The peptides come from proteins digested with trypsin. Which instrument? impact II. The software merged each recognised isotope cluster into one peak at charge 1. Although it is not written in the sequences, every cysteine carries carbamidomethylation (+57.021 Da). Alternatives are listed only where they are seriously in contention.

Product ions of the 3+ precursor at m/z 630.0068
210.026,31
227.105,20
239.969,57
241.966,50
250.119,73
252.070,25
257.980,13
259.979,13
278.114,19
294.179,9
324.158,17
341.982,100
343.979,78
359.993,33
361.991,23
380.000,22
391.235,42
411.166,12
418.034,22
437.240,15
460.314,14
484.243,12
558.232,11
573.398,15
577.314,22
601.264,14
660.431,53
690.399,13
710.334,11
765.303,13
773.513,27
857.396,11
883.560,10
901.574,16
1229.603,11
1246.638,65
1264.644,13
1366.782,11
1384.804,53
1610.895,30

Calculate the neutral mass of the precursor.
1886.999 Da, which is the difference m/z − 1.00728 multiplied by 3.

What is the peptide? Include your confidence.
NYPEPLSGEQLSLLSIK
Match confidence: 99%

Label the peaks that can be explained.
a2 250.119, y6 660.431, y13 1384.804, y15 1610.895, y7 773.513, b2 278.114, internal-PEP 324.158, y8 901.574, internal-PEPL 437.240, y5 573.398, b5 601.264, y4 460.314, internal-PLSGE 484.243, y8-H2O 883.560